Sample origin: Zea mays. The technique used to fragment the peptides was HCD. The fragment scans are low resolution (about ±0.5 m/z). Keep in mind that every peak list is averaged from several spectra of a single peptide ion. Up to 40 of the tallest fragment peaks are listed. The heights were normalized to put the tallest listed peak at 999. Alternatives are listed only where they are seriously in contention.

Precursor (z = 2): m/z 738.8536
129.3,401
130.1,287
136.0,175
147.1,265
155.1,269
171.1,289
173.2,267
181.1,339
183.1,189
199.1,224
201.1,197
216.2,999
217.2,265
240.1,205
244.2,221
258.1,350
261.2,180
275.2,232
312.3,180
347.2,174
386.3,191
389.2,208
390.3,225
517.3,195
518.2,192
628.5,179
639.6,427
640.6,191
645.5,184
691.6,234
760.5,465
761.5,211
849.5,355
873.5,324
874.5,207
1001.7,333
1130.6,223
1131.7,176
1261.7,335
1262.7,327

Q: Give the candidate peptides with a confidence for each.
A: SQMEQIDQLEQK, 99%

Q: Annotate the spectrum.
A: {"129.3": "y1-H2O+ or y2-H2O++", "147.1": "y1+", "199.1": "b2-NH3+", "216.2": "b2+", "275.2": "y2+", "347.2": "b3+", "386.3": "y3-H2O+", "517.3": "y4+", "628.5": "y5-NH3+", "645.5": "y5+", "760.5": "y6+", "761.5": "y6+ iso1", "873.5": "y7+", "874.5": "y7+ iso1", "1001.7": "y8+", "1130.6": "y9+", "1131.7": "y9+ iso1", "1261.7": "y10+", "1262.7": "y10+ iso1"}

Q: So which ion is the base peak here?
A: The peak at m/z 216.2 belongs to b2+, i.e. the first 2 residues (SQ), charge 1+.

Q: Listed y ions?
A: y1, y2, y4, y5, y6, y7, y8, y9 and y10.

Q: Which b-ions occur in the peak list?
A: b2 and b3.